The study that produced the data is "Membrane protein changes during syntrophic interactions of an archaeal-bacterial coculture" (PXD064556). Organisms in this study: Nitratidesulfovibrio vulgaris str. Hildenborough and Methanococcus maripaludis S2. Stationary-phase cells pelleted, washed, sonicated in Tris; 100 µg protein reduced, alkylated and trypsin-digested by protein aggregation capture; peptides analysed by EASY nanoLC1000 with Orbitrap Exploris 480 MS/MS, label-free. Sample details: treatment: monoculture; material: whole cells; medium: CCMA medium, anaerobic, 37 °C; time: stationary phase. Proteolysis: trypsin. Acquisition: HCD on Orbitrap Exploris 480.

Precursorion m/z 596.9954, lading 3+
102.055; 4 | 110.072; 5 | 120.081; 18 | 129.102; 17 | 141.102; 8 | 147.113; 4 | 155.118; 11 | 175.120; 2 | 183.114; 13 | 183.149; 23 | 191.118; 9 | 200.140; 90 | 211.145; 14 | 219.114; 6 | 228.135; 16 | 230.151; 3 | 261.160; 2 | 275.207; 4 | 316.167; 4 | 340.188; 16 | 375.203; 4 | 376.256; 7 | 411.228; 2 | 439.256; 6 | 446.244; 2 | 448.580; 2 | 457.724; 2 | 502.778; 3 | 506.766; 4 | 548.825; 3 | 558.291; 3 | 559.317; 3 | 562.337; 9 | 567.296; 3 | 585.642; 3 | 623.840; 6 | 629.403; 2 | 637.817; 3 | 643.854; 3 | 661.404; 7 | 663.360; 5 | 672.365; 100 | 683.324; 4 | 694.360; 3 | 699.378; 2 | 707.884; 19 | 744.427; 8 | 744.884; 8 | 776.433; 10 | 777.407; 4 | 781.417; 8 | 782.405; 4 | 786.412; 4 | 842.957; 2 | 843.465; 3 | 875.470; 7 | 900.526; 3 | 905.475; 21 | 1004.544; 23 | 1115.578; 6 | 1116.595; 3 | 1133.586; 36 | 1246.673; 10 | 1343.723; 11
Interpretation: NIFAPIEVEDVWTKK
Reliability: fairly high
Modifications: none
Formula: C84H129N19O24
Theoretical neutral mass: 1787.9458 Da
Mass error: +10.4 ppm
Matched intensity: 83%
Bonds covered: 13 of 14
Measured neutral mass: 1787.964 Da
Peak labels: y1 at 147.113; y2 at 275.207; y3 at 376.256; y4 at 562.337; y5 at 661.404; y6 at 776.433; y7 at 905.475; y8 at 1004.544; y8^2+ at 502.778; y9 at 1133.586; y9^2+ at 567.296; y10 at 1246.673; y10^2+ at 623.840; y11 at 1343.723; y11^2+ at 672.365; y12^2+ at 707.884; y13^2+ at 781.417; b2 at 228.135; b3 at 375.203; b4 at 446.244; y1-18 at 129.102; y9-18 at 1115.578; y9-18^2+ at 558.291; y11-18^2+ at 663.360; y12-17^2+ at 699.378; a2 at 200.140; PI-28 internal at 183.149; FA-28 internal at 191.118; PI internal at 211.145; FA internal at 219.114; TK internal at 230.151; IF internal at 261.160; FAP internal at 316.167; PIE internal at 340.188; PIEV internal at 439.256; PIEVED internal at 683.324; Imm-E at 102.055; Imm-F at 120.081